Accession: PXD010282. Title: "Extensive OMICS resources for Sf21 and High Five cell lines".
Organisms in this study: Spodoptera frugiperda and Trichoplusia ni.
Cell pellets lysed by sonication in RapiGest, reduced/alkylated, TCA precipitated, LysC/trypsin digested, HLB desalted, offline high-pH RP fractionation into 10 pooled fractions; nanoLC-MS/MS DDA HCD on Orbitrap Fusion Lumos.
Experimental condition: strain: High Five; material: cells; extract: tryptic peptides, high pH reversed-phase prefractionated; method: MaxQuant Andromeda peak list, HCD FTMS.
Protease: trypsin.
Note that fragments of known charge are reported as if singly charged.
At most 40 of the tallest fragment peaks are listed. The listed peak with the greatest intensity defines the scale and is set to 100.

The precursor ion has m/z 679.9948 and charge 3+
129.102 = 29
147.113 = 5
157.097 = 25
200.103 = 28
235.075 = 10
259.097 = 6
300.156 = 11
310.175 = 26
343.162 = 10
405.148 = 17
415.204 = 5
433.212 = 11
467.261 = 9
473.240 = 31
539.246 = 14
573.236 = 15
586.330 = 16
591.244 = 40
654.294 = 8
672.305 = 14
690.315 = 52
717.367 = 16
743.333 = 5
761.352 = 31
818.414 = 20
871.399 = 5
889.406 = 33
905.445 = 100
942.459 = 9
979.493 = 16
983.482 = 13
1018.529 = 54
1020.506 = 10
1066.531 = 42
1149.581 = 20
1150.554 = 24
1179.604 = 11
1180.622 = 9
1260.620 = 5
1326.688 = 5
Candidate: SM[Oxidation]STPAVAQMLSTMLYYK [99%]
Mods: oxidation on M2; Elemental formula: C89H144N20O28S3; Calculated mass: 2036.9621 Da; Intensity explained: 73%; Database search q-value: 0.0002; Measured neutral mass: 2036.963 Da
Matched peaks: y1-18 129.102, y1 147.113, internal AQ 200.103, b2 235.075, y2 310.175, b4-18 405.148, internal MLST 433.212, internal PAVAQ 467.261, y3 473.240, b6-18 573.236, y4 586.330, b6 591.244, b7-18 672.305, b7 690.315, y5 717.367, b8-18 743.333, b8 761.352, y6 818.414, b9-18 871.399, b9 889.406, y7 905.445, y8 1018.529, y9 1149.581